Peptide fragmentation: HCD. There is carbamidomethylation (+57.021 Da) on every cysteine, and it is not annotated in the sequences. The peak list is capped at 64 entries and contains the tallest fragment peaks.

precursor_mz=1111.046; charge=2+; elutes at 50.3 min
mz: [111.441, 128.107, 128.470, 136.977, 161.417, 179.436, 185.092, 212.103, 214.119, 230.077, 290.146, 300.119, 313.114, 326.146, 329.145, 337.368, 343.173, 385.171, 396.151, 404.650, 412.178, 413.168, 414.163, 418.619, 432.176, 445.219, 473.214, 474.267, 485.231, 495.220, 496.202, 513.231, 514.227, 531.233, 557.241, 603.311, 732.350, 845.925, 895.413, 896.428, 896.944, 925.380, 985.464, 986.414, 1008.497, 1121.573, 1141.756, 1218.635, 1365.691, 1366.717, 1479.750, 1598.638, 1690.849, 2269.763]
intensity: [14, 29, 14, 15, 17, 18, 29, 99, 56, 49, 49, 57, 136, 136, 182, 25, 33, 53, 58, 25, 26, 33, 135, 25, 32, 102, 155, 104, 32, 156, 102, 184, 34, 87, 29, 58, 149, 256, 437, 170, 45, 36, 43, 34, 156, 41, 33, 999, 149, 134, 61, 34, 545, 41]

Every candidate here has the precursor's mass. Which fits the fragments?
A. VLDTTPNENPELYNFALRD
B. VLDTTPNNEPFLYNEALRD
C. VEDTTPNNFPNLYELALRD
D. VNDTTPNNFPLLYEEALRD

D - VNDTTPNNFPLLYEEALRD.

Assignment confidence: 0.99
Identified fragments: {"y2": 290.146, "y4": 474.267, "y5": 603.311, "y6": 732.350, "y7": 895.413, "y8": 1008.497, "y9": 1121.573, "y10": 1218.635, "y11": 1365.691, "y12": 1479.750, "y14": 1690.849, "y14^2": 845.925, "b2": 214.119, "b3": 329.145, "b5": 531.233, "b4-18": 412.178, "b4-17": 413.168, "b5-18": 513.231, "b9-17": 986.414, "PN internal": 212.103, "ND internal": 230.077, "PNN internal": 326.146, "PNNF internal": 473.214}